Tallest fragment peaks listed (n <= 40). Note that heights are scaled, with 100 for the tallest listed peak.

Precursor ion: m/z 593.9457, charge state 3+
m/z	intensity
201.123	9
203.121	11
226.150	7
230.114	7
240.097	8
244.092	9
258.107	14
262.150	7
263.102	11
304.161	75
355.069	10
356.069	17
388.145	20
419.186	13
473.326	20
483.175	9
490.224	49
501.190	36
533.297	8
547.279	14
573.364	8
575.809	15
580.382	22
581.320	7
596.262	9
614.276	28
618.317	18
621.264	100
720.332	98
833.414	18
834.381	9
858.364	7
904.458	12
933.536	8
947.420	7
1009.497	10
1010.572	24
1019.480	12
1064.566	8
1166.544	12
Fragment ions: 304.161 is y2 +ER; 419.186 is y3 +D; 490.224 is y4 +A; 621.264 is y5 +M; 720.332 is y6 +V; 833.414 is y7 +I; 904.458 is y8 +A; 1019.480 is y9 +D; 1166.544 is y10 +F; 258.107 is b3 +(ac)-AGS; 501.190 is b5 +QD; 614.276 is b6 +I; 240.097 is b3-H2O; 596.262 is b6-H2O; 858.364 is b8-H2O; 230.114 is a3; 244.092 is int QD; 263.102 is int FD; 388.145 is int GSQD
Likeliest peptide: (ac)-AGSQDIFDAIVMADER, 99%
Error: +0.4 ppm
Matched intensity: 68%
Protein: Protein LTO1 homolog (LTO1, Q8WV07)
Protein positions: 2-17
Observed mass: 1778.815 Da
Order not shown by the fragments: A1-S3, Q4-D5, E15-R16

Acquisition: Taxonomy: Homo sapiens. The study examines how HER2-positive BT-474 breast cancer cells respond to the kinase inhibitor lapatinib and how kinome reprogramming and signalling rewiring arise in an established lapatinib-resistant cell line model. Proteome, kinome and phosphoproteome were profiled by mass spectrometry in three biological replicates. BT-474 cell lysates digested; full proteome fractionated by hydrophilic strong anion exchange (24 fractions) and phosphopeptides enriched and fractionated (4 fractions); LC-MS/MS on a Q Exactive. The sample: strain: BT-474; material: cultured breast cancer cells; extract: full proteome, hydrophilic strong anion exchange fractionation; fraction: 18. The protease used was trypsin. Ion dissociation was performed by HCD.